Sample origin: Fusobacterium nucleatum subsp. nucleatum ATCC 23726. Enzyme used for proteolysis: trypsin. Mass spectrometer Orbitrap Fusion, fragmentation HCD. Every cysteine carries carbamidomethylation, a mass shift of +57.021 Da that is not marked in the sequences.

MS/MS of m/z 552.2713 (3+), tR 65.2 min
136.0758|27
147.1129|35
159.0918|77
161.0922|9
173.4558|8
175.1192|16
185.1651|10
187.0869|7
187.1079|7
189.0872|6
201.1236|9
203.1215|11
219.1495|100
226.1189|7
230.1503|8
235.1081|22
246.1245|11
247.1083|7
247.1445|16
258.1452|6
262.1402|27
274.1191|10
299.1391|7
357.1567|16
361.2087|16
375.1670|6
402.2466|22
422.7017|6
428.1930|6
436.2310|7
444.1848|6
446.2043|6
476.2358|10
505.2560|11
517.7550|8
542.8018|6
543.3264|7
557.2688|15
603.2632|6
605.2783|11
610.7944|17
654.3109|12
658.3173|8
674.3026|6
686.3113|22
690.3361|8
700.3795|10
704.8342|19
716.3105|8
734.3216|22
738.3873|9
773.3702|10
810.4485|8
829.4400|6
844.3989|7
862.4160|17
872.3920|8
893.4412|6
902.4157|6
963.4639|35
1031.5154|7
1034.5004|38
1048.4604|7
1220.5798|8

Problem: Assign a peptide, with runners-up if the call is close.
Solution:
1. FVTSWATKEEDVDK	confident

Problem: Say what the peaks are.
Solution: y1 147.1129 | imm W 159.0918 | internal TS-CO 161.0922 | internal TS 189.0872 | internal VT 201.1236 | a2 219.1495 | internal TK 230.1503 | internal SW-CO 246.1245 | b2 247.1445 | internal KE 258.1452 | y2 262.1402 | internal SW 274.1191 | internal TSW-H2O 357.1567 | y3 361.2087 | internal TSW 375.1670 | internal TSWA 446.2043 | y4 476.2358 | y9 2+ 517.7550 | y5 605.2783 | y10 2+ 610.7944 | y11 2+ 654.3109 | y12 2+ 704.8342 | y6-H2O 716.3105 | y6 734.3216 | y7-H2O 844.3989 | y7 862.4160 | y8 963.4639 | y9 1034.5004 | y10 1220.5798

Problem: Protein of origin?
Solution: Beta-eliminating lyase (ltaE, D5RDS2), residues 319 to 332.

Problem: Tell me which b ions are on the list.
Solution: b2.

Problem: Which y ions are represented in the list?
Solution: y1, y2, y3, y4, y5, y6, y7, y8, y9, y10, y11 and y12.